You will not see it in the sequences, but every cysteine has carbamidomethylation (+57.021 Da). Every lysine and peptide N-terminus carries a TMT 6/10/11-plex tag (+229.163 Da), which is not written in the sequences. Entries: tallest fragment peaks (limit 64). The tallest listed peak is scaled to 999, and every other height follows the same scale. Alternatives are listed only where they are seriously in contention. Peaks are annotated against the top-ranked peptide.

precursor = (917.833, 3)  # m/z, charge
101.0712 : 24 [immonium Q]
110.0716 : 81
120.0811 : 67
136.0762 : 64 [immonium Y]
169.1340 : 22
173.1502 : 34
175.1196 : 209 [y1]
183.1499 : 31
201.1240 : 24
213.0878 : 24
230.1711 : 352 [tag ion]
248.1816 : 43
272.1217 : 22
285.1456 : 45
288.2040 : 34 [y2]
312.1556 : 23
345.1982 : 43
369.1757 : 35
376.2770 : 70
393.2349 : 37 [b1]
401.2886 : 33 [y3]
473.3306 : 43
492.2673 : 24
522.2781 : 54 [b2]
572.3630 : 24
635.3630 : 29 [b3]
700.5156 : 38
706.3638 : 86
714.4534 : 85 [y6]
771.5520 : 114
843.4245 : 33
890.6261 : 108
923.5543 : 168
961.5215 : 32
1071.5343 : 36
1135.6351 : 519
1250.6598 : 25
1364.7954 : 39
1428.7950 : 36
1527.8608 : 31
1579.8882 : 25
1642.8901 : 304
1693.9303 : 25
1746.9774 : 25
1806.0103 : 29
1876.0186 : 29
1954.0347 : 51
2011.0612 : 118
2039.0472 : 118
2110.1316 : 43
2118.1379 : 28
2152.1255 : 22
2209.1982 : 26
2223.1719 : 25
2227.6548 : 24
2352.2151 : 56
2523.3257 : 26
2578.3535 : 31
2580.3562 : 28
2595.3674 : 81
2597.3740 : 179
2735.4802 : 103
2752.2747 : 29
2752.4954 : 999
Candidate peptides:
1) YELLEEKSQNTEDLAELIR - highly likely, 90%
PTMs: only the fixed ones
Molecular formula: C115[13C]8H201N27[15N]2O41
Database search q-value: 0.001

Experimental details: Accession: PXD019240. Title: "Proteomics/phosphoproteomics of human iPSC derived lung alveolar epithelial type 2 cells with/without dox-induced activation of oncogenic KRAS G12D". The sample under study is from Homo sapiens. Conditions of this sample: strain: iPSC line with NKX2-1 GFP and SFTPC tdTomato reporters; material: iPSC-derived alveolar epithelial type 2 cells; genotype: doxycycline-inducible KRAS G12D in AAVS1; extract: whole proteome; tmt mix: doxycycline vs vehicle. For digestion, trypsin was used. Instrument: Q Exactive HF-X. Multiply charged fragments may be listed at their singly charged m/z, since the data were charge-deconvoluted.